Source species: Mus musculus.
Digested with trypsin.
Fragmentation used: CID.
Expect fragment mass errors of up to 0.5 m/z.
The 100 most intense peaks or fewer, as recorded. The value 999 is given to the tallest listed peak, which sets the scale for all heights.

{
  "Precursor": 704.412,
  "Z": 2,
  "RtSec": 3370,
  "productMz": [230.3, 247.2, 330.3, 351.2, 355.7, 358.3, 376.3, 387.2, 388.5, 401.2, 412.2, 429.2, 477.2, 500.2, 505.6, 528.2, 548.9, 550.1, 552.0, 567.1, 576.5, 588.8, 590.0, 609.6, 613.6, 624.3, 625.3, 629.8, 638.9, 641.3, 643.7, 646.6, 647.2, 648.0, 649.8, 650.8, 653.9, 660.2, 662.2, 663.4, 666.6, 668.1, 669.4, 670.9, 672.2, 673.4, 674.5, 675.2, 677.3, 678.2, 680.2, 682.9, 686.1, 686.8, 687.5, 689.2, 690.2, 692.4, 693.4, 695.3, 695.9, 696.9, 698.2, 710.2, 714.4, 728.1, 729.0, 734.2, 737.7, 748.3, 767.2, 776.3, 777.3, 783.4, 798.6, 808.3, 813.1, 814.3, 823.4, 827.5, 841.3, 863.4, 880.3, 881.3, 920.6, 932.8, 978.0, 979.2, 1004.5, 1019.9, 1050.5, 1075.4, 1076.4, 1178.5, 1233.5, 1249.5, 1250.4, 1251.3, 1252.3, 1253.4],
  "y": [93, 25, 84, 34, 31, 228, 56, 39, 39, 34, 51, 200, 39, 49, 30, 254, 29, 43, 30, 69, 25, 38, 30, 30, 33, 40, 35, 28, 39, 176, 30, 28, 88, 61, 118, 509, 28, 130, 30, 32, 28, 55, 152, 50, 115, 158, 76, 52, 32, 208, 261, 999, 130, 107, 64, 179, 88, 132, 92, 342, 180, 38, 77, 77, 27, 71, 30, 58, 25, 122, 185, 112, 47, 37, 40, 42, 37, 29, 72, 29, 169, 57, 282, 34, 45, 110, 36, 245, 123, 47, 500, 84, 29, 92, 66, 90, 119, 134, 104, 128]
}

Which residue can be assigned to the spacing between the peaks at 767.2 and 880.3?
Difference 113.1, in line with leucine or isoleucine (L/I) (residue mass 113.1).

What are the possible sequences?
{"[+229.1629]-QAVLSLYATGR": "99%"}

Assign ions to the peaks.
330.3 = a1; 358.3 = b1; 401.2 = a2; 412.2 = b2-NH3; 429.2 = b2; 500.2 = a3; 528.2 = b3; 567.1 = y5; 624.3 = b4-NH3; 641.3 = b4; 662.2 = y6-H2O; 680.2 = y6; 695.3 = precursor-H2O^2; 710.2 = b5-H2O; 767.2 = y7; 823.4 = b6-H2O; 841.3 = b6; 863.4 = y8-NH3; 880.3 = y8; 881.3 = y8 M+1; 979.2 = y9; 1004.5 = b7; 1050.5 = y10; 1075.4 = b8; 1076.4 = b8 M+1; 1233.5 = b10

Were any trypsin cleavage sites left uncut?
None present.

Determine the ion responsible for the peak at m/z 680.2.
Identity of m/z 680.2: y6 - the last 6 residues (LYATGR), charge 1+.